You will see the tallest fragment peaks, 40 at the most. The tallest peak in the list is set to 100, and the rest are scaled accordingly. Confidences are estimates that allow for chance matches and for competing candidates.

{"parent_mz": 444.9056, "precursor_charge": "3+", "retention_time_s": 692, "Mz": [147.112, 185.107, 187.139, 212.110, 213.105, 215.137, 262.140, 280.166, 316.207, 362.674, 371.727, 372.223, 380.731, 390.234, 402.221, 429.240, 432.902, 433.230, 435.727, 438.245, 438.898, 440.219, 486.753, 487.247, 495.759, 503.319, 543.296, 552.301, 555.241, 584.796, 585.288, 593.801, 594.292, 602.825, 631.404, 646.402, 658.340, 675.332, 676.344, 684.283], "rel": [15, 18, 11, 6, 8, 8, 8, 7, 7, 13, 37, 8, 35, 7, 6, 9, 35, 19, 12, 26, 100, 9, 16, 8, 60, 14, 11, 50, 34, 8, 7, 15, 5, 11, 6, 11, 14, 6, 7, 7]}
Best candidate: QTLDDEKLKDK
Confidence: 0.99
Modified residues: none; Chemical formula: C56H97N15O22; Share of listed intensity explained: 73%; Source protein: Heat shock protein HSP70 (HSP70, A0A125YXI9); Measured neutral mass: 1331.695 Da; Residues whose order the peaks leave open: none
Peaks accounted for:
y1 147.11
TL internal 215.14
y2 262.14
y5^2 316.21
y6-18^2 371.73
y3-18 372.22
y6^2 380.73
y3 390.23
y10^3 402.22
y7-18^2 429.24
y7^2 438.25
precursor-18^3 438.90
y8-18^2 486.75
y8-17^2 487.25
y8^2 495.76
y4 503.32
y9-18^2 543.30
y9^2 552.30
b5-18 555.24
b10-18^2 584.80
b10-17^2 585.29
b10^2 593.80
y10^2 602.83
b6-18 684.28

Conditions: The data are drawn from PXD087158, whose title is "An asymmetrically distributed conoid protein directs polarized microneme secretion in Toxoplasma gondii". The sample comes from Toxoplasma gondii ME49. Experimental condition: extract: streptavidin enrichment of biotinylated proteins, in-gel tryptic digest. The digest was prepared with trypsin.